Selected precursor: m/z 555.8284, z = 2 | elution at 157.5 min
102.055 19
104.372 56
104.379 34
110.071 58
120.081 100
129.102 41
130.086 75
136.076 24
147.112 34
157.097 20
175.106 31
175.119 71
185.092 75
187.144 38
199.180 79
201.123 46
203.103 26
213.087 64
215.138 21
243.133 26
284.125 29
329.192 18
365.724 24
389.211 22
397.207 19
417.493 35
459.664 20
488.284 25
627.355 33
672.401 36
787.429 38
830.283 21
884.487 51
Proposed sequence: LIPDALVVDR
Certainty: 99%
Alternatives: -
Monoisotopic mass: 1109.6445 Da; Explained intensity: 28%; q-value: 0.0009; Protein's organism: Bordetella bronchiseptica; Measured neutral mass: 1109.642 Da
Marked peaks: 175.119 is y1; 389.211 is y3; 488.284 is y4; 672.401 is y6; 787.429 is y7; 884.487 is y8; 199.180 is a2; 284.125 is PDA internal; 397.207 is IPDA internal

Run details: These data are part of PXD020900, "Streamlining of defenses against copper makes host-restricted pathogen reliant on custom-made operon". The sample was sourced from Bordetella bronchiseptica. The sample: material: cells; medium: Stainer-Scholte medium. The protease here was trypsin. Spectrometer: Q Exactive.